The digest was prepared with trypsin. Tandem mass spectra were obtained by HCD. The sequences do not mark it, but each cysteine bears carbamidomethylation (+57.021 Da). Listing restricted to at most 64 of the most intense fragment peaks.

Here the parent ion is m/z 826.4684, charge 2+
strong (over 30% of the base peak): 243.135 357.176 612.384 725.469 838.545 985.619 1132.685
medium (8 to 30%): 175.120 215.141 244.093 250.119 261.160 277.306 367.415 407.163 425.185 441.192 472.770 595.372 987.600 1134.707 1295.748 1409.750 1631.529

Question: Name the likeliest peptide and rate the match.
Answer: IENYFFLLPLINR
Confidence in the match: confident, 99%

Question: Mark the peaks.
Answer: y1 at 175.120; a2 at 215.141; b2 at 243.135; int. EN at 244.093; int. FL at 261.160; b3 at 357.176; y5 at 612.384; y6 at 725.469; y7 at 838.545; y8 at 985.619; y9 at 1132.685; y10 at 1295.748

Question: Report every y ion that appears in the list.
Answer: y1, y5, y6, y7, y8, y9 and y10.

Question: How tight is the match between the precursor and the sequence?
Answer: A theoretical m/z of 826.4640 puts the error at +5.4 ppm.